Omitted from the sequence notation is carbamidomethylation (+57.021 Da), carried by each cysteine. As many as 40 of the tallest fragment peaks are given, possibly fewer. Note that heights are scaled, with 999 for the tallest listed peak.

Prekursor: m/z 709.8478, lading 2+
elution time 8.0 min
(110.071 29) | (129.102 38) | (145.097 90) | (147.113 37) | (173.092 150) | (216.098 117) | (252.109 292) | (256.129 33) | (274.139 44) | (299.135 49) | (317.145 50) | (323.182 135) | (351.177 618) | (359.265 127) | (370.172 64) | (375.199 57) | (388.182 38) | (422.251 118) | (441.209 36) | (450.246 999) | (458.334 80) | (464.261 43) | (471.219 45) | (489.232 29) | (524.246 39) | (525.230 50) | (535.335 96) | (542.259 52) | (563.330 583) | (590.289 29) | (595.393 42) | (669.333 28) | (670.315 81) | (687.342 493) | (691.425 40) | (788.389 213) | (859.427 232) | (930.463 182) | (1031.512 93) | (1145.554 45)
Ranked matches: {"TATNTAATPSQNNK": "99%"}
Elemental formula: C56H95N19O24 | Calculated monoisotopic mass: 1417.6797 Da | Precursor error: +0.9 ppm | Explained intensity: 39% | Protein: RNA helicase (A0A0F7SFJ3) | Species: Phaffia rhodozyma | Residues the ladder does not order: T1-A2, S10-Q11
Peak assignments:
(110.071 29) [n/a] | (129.102 38) [y1-H2O] | (145.097 90) [a2] | (147.113 37) [y1] | (173.092 150) [b2] | (216.098 117) [n/a] | (252.109 292) [n/a] | (256.129 33) [b3-H2O] | (274.139 44) [b3] | (299.135 49) [int. TNT-H2O] | (317.145 50) [int. TNT] | (323.182 135) [n/a] | (351.177 618) [n/a] | (359.265 127) [n/a] | (370.172 64) [b4-H2O] | (375.199 57) [y3] | (388.182 38) [b4] | (422.251 118) [n/a] | (441.209 36) [n/a] | (450.246 999) [n/a] | (458.334 80) [n/a] | (464.261 43) [n/a] | (471.219 45) [b5-H2O] | (489.232 29) [b5] | (524.246 39) [n/a] | (525.230 50) [n/a] | (535.335 96) [n/a] | (542.259 52) [b6-H2O] | (563.330 583) [n/a] | (590.289 29) [y5] | (595.393 42) [n/a] | (669.333 28) [y6-H2O] | (670.315 81) [y6-NH3] | (687.342 493) [y6] | (691.425 40) [n/a] | (788.389 213) [y7] | (859.427 232) [y8] | (930.463 182) [y9] | (1031.512 93) [y10] | (1145.554 45) [y11]

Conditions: Organism: Phaffia rhodozyma. The sample: strain: CBS 6938; material: cells; time: 12 h culture; extract: K-ε-GG ubiquitin remnant peptide enrichment. Proteolytic enzyme: trypsin. The instrument in this experiment was Q Exactive HF-X; ions were fragmented by HCD.